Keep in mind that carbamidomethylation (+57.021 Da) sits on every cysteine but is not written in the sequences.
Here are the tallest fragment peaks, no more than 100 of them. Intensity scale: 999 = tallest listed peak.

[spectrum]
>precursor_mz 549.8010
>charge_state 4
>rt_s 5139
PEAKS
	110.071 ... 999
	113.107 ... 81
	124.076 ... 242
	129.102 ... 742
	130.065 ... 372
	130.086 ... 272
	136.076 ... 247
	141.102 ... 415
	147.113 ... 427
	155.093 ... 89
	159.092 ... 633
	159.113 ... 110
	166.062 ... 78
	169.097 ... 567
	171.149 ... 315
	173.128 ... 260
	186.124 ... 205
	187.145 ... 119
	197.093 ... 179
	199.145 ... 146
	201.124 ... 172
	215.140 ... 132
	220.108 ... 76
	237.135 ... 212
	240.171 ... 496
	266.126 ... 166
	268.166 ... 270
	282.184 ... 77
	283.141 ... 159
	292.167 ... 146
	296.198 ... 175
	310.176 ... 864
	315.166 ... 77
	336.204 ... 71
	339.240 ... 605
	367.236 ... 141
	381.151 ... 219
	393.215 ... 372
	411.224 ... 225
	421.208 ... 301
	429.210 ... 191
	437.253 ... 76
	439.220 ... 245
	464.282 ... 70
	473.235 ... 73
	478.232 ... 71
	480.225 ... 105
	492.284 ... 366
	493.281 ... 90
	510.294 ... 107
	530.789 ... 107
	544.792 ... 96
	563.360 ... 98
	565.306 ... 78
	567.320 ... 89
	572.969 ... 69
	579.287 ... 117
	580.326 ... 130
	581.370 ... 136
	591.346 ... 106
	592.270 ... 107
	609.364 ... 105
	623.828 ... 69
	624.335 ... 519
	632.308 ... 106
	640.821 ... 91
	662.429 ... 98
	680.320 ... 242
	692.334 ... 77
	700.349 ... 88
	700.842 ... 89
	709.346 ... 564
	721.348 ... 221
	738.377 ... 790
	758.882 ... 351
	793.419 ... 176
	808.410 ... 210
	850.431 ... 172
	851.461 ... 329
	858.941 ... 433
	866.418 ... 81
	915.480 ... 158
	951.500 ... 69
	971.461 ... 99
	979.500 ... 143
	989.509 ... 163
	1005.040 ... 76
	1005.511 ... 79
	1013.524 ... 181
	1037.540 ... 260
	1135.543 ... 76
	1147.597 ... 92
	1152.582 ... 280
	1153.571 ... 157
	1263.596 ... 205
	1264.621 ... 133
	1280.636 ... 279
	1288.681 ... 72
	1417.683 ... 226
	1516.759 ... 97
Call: VVS[-18.0106]VLTVVHQDWLNGKEYK
Probability correct: 85%
Elemental formula: C102H158N26O28 | Precursor error: +0.5 ppm | Matched intensity: 74% | From protein: Immunoglobulin heavy constant gamma 2 (IGHG2, P01859) | Observed mass: 2195.175 Da | Residues whose order the peaks leave open: none
Fragment annotation:
- 110.071: immonium H
- 310.176: y2
- 738.377: y6
- 129.102: y1-H2O
- 159.092: immonium W
- 339.240: a4
- 169.097: int(VS[-18.0106])
- 709.346: y11 2+
- 624.335: y5
- 240.171: a3
- 858.941: y14 2+
- 147.113: y1
- 141.102: int(VS[-18.0106]-CO)
- 758.882: y12 2+
- 851.461: y7
- 171.149: a2
- 421.208: y3-H2O
- 1152.582: y9
- 1280.636: y10
- 130.086: y1-NH3
- 268.166: b3
- 173.128: int(TV-CO)
- 1037.540: y8
- 136.076: immonium Y
- 439.220: y3
- 1417.683: y11
- 721.348: y6-NH3
- 381.151: int(HQD)
- 237.135: int(VH)
- 808.410: y13 2+
- 186.124: int(GK)
- 1263.596: y10-NH3
- 429.210: int(NGKE)
- 201.124: int(TV)
- 850.431: y14-NH3 2+
- 266.126: int(HQ)
- 915.480: y15 2+
- 292.167: y2-H2O
- 199.145: b2
- 367.236: b4
- 581.370: b6
- 215.140: int(LT)
- 580.326: b11 2+
- 187.145: int(LT-CO)
- 632.308: y10-NH3 2+
- 662.429: b7-H2O
- 563.360: b6-H2O
- 1516.759: y12
- 640.821: y10 2+
- 567.320: y4
- 700.842: y11-NH3 2+
- 700.349: y11-H2O 2+
- 315.166: int(GKE)
- 282.184: int(S[-18.0106]VL)
- 1135.543: y9-NH3
- 437.253: int(TVVH)
- 473.235: y11 3+
- 478.232: int(GKEY)
- 336.204: int(VVH)
- 572.969: y14 3+

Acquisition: The sample is from Homo sapiens. Proteins were subjected to digestion with trypsin. Fragmentation technique: HCD.